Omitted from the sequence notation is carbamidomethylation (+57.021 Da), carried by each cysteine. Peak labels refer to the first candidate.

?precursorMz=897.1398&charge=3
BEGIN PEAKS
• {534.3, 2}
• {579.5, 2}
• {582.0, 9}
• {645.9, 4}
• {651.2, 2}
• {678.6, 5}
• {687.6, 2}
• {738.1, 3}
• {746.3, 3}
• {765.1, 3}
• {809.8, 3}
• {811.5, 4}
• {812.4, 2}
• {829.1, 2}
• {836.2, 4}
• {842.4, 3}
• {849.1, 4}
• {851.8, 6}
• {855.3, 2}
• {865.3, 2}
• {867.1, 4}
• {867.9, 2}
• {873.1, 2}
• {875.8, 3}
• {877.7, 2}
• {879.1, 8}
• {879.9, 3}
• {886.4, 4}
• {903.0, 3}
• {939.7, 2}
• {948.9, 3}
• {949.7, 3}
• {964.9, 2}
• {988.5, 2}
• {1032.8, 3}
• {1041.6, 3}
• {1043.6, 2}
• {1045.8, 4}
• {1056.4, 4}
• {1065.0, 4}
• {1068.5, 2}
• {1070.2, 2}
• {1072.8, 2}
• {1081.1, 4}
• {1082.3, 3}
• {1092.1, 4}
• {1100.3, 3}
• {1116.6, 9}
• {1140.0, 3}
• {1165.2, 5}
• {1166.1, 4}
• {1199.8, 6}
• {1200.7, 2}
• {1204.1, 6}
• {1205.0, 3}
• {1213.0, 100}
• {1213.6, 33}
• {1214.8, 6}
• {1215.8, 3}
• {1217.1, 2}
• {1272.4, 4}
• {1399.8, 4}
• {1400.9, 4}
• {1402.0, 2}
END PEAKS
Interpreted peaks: y5 579.5 | b10(2+) 582.0 | y6 678.6 | y8 939.7 | y19(2+) 1100.3 | y10 1199.8 | y10 13C 1200.7 | y21(2+) 1213.0 | y12 1399.8 | y12 13C 1400.9
First choice: HKPKATEEQLKTVMENFVAFVDK (99%)
Mods: none
Elemental formula: C121H193N31O36S
Precursor error: +1.1 ppm
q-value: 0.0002
Protein match: Albumin (ALB, P02769)
Residues: 558-580
Taxon: Bos taurus
Order not fixed by the main ion series: H1-K2, P3-K4, A5-L10, T12-V13, M14-E15, N16-F17, A19-K23

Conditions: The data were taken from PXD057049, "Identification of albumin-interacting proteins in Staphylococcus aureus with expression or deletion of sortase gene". Taxonomy: Staphylococcus aureus. Conditions of this sample: genotype: srtA deletion; treatment: albumin bait; extract: albumin pull-down. Enzyme used for proteolysis: trypsin. How were the spectra acquired? On LTQ Orbitrap Elite, using CID. The fragment scans are low resolution (about ±0.5 m/z).